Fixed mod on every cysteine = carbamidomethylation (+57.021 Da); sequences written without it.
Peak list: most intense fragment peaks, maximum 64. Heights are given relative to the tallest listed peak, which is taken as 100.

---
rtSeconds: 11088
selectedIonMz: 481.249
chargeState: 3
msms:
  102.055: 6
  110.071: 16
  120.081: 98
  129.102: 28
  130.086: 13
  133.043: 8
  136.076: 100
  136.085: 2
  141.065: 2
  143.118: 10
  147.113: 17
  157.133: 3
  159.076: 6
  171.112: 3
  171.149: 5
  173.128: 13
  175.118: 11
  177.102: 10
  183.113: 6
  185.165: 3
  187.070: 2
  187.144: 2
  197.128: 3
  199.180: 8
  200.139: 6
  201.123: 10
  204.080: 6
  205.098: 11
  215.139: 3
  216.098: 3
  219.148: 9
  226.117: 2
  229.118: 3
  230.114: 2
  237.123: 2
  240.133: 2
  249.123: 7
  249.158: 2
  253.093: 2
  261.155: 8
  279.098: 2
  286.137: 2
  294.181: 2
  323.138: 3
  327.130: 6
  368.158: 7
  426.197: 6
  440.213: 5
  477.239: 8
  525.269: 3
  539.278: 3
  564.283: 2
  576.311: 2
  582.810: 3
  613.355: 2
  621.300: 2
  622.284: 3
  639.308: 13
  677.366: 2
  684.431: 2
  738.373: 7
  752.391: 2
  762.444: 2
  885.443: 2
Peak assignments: 147.11 y1 +K | 261.16 y2 +N | 525.27 y4 +TY | 639.31 y5 +N | 738.37 y6 +V | 885.44 y7 +F | 229.12 b2 +LD | 129.10 y1-H2O | 130.09 y1-NH3 | 621.30 y5-H2O | 622.28 y5-NH3 | 440.21 b5-H2O | 539.28 b6-H2O | 201.12 a2 | 141.07 int(GT-H2O) | 159.08 int(GT) | 187.07 int(DA) | 216.10 int(NT) | 230.11 int(AGT) | 120.08 imm(F) | 136.08 imm(Y)
ID: LDAGTVFVNTYNK
Certainty: confident, 99%
Modifications: none
Calculated mass: 1440.7249 Da
Matched intensity: 61%
Cleavages seen: 7 of 12
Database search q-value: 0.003
Neutral mass: 1440.725 Da

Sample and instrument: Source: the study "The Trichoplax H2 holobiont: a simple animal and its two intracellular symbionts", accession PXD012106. Sample from Trichoplax sp. H2. The sample: material: whole animals. enzyme=trypsin. Note that the data were acquired on Q Exactive with HCD fragmentation.